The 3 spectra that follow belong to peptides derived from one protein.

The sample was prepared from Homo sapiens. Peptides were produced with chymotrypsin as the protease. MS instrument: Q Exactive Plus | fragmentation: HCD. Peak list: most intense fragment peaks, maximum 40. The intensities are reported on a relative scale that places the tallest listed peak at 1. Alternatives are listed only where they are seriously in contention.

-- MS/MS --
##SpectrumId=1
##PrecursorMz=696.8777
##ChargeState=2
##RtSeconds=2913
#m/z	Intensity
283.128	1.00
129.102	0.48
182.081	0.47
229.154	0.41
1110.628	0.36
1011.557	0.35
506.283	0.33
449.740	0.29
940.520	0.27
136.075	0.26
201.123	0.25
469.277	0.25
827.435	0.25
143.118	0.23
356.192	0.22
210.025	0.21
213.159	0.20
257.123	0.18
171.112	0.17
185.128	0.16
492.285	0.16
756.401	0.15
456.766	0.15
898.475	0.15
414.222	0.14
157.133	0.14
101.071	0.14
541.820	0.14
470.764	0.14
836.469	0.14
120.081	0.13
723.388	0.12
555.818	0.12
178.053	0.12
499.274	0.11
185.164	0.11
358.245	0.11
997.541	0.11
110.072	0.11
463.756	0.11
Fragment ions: y(1) +Y = 182.081, y(2) +T = 283.128, b(7) = 756.401, b(8) +A = 827.435, b(8)^2 = 414.222, b(9) +I = 940.520, b(9)^2 = 470.764, b(10) +A = 1011.557, b(10)^2 = 506.283, b(11) +V = 1110.628, b(11)^2 = 555.818, internal-VA-28 = 143.118, internal-AI-28 = 157.133, internal-VA = 171.112, internal-AI = 185.128, internal-VT = 201.123, imm(Y) = 136.075
Proposed sequence: KDGKNNVAIAVTY
Certainty: 99%
Competing matches: none in contention

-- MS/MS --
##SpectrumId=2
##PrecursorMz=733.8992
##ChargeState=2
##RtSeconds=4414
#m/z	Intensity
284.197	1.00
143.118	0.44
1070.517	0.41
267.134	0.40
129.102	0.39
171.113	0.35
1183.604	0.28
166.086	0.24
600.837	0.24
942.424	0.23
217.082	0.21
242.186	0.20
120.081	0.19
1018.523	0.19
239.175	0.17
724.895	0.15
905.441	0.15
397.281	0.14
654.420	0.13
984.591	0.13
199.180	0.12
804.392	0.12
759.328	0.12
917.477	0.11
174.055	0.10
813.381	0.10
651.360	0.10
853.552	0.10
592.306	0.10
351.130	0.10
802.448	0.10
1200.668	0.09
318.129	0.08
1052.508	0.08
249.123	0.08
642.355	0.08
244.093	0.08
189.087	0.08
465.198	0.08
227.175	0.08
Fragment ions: y(1) +F = 166.086, y(2) +T = 267.134, y(7) = 813.381, y(8) +E = 942.424, y(9) +K = 1070.517, y(10) +L = 1183.604, y(10)^2 = 592.306, b(2) +GL = 171.113, b(3) +I = 284.197, b(4) +L = 397.281, b(6) +KE = 654.420, b(8) +KA = 853.552, b(9) +M = 984.591, b(11) +TD = 1200.668, b(11)^2 = 600.837, b(12)^2 +T = 651.360, y(2)-18 = 249.123, y(4)-18 = 465.198, y(9)-18 = 1052.508, b(12)-18^2 = 642.355, a(2) = 143.118, precursor-18^2 = 724.895, internal-TD-28 = 189.087, internal-LI-28 = 199.180, internal-TD = 217.082, internal-LI = 227.175, internal-LK = 242.186, internal-TDT = 318.129, imm(F) = 120.081
Proposed sequence: GLILKEKAMTDTF
Certainty: 99%
Competing matches: none in contention

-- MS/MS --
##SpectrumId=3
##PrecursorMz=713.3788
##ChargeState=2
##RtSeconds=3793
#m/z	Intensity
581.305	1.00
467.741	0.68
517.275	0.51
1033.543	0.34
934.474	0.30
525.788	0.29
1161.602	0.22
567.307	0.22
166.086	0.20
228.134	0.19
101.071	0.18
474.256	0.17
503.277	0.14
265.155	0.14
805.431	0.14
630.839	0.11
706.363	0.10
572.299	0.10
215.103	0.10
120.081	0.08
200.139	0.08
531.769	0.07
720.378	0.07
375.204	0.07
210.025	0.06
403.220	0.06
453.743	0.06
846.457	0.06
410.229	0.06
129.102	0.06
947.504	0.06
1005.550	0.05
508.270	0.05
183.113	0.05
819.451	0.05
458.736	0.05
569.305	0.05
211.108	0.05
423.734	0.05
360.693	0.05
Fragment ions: y(1) +F = 166.086, y(2) +V = 265.155, b(2) +VD = 215.103, b(5) +TPR = 569.305, b(6) +H = 706.363, b(7) +V = 805.431, b(7)^2 = 403.220, b(8) +E = 934.474, b(8)^2 = 467.741, b(9) +V = 1033.543, b(9)^2 = 517.275, b(10) +Q = 1161.602, b(10)^2 = 581.305, b(11)^2 +V = 630.839, y(3)-18 = 375.204, b(8)-18^2 = 458.736, b(9)-18^2 = 508.270, b(10)-18^2 = 572.299, a(9) = 1005.550, internal-VQ-28 = 200.139, internal-VQ = 228.134, imm(Q) = 101.071, imm(F) = 120.081
Proposed sequence: VDTPRHVEVQVF
Certainty: 99%
Competing matches: none in contention

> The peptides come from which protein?
Methylcrotonoyl-CoA carboxylase subunit alpha, mitochondrial (MCCC1, Q96RQ3).

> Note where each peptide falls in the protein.
VDTPRHVEVQVF (250-261), GLILKEKAMTDTF (514-526), KDGKNNVAIAVTY (556-568).

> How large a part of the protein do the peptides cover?
38/725 residues (5%).